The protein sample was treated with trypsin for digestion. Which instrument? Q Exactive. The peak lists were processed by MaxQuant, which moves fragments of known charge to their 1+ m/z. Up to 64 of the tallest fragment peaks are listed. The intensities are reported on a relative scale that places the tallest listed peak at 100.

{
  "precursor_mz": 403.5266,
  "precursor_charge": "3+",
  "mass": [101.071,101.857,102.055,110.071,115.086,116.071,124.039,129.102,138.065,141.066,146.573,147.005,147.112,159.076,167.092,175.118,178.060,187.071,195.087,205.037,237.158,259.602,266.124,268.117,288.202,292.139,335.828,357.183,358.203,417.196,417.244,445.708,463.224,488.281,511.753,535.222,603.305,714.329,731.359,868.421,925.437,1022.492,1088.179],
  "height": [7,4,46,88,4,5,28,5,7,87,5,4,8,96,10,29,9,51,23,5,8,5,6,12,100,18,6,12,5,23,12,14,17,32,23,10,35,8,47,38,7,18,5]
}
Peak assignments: 175.118 is y1 +R, 288.202 is y2 +L, 417.244 is y3 +E, 488.281 is y4 +A, 603.305 is y5 +D, 731.359 is y6 +Q, 868.421 is y7 +H, 925.437 is y8 +G, 463.224 is y8^2+, 1022.492 is y9 +P, 511.753 is y9^2+, 187.071 is b2 +GE, 714.329 is y6-NH3, 357.183 is y6-H2O^2+, 159.076 is a2, 167.092 is internal-GH-CO, 195.087 is internal-GH, 266.124 is internal-HQ, 292.139 is internal-PGH, 535.222 is internal-PGHQD, 101.071 is immonium Q, 102.055 is immonium E, 110.071 is immonium H
Match: GEPGHQDAELR
Reliability: 99%
PTMs: none
Molecular formula: C49H77N17O19
Calculated mass: 1207.5582 Da
Error: -0.2 ppm
Cleavages seen: 9 of 10
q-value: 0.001
Precursor neutral mass: 1207.558 Da
Order taken from the database: G1-E2